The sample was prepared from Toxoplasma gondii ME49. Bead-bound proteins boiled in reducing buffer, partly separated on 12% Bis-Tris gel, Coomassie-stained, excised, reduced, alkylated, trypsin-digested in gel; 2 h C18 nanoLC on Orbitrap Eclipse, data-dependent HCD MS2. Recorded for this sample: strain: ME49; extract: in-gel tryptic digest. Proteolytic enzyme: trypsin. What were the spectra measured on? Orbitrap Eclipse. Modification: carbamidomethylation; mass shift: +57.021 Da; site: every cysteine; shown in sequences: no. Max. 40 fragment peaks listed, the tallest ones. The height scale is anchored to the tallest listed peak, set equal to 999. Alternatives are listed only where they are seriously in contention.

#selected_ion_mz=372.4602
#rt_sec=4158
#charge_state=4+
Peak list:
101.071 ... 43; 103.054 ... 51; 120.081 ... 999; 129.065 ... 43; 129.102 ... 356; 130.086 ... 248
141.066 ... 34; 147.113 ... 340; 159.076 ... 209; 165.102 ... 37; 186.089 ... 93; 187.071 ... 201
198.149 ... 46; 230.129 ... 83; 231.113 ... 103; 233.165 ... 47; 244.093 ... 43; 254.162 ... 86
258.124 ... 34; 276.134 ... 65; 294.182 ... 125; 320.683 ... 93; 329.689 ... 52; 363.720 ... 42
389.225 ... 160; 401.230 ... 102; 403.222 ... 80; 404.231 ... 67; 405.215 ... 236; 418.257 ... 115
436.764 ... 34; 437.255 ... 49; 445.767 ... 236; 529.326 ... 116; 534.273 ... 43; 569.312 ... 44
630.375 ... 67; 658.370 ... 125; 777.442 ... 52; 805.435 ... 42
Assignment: RPFKEFLFQFK (confidence 99%)
Modified residues: none
Molecular formula: C75H107N17O15
Error: -1.0 ppm
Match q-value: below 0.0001
Source protein: Myosin-A (O00934)
Residues: 709-719
Protein's organism: Toxoplasma gondii
Measured neutral mass: 1485.812 Da
Peak identities: {"Imm-Q": 101.071, "Imm-F": 120.081, "y1-H2O": 129.102, "y1-NH3": 130.086, "y1": 147.113, "b2": 254.162, "int FQ": 276.134, "y2": 294.182, "b5-H2O++": 320.683, "b5++": 329.689, "b3": 401.230, "b6++": 403.222, "y3-H2O": 404.231, "y3-NH3": 405.215, "b4": 529.326, "y4": 569.312, "a5": 630.375, "b5": 658.370, "a6": 777.442, "b6": 805.435}